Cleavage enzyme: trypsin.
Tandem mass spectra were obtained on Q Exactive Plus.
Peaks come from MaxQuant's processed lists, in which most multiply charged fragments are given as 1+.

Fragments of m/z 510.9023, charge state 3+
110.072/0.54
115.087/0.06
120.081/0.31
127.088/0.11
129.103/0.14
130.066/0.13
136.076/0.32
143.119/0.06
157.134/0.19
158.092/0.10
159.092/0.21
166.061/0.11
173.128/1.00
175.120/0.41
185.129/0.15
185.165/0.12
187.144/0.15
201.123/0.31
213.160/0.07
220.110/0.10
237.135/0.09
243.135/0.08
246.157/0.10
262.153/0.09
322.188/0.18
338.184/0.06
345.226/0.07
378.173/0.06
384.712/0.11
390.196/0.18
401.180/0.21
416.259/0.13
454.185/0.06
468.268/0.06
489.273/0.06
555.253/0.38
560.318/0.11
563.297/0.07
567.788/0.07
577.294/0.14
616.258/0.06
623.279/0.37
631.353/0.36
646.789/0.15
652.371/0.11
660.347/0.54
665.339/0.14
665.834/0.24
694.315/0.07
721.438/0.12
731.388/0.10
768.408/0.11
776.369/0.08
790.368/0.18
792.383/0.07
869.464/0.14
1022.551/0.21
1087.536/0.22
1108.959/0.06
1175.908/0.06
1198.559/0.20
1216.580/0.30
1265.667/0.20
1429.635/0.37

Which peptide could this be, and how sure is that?
REDPGWGDSDAVAR
Confidence: 99%

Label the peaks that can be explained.
y(1)-NH3 158.09, Imm-W 159.09, y(1) 175.12, y(2) 246.16, y(3) 345.23, b(3) 401.18, y(4) 416.26, b(5) 555.25, y(12)^2 623.28, y(8) 790.37

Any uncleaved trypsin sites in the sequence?
Cleavage did not occur after R1; the total is 1.